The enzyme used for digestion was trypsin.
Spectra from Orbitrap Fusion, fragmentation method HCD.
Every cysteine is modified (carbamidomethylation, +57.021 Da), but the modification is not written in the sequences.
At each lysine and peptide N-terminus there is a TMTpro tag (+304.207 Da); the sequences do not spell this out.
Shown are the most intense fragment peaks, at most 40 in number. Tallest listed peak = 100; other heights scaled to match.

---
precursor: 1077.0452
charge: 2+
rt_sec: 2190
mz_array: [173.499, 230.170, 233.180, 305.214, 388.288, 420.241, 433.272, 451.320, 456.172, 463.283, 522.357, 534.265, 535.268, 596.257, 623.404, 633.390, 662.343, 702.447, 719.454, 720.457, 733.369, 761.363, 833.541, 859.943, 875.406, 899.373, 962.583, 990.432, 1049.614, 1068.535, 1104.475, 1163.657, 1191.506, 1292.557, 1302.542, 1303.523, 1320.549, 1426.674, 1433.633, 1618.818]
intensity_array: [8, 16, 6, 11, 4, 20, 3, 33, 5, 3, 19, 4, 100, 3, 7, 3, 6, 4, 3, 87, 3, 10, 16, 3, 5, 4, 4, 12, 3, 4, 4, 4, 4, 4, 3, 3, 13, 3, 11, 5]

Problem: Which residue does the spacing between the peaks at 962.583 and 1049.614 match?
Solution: Spacing 87.031 -> serine (S), residue mass 87.032.

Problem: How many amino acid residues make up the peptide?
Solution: 14 residues in total.

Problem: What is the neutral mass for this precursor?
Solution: 2152.076 Da, where the mass equals 2 times (m/z − 1.00728).

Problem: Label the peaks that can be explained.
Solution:
  451.320 y1+
  522.357 y2+
  623.404 y3+
  720.457 y4+
  833.541 y5+
  962.583 y6+
  1049.614 y7+
  1163.657 y8+
  1618.818 y12+
  420.241 b1+
  535.268 b2+
  761.363 b4+
  875.406 b5+
  990.432 b6+
  1104.475 b7+
  1191.506 b8+
  1320.549 b9+
  1433.633 b10+
  702.447 y4-H2O+
  1302.542 b9-H2O+
  1303.523 b9-NH3+
  733.369 a4+
  1292.557 a9+
  1068.535 precursor-NH3++
  456.172 internal DPEN
  305.214 whole tag

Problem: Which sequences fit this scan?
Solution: DDPENDNSELPTAK [99%]

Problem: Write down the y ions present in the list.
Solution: y1, y2, y3, y4, y5, y6, y7, y8 and y12.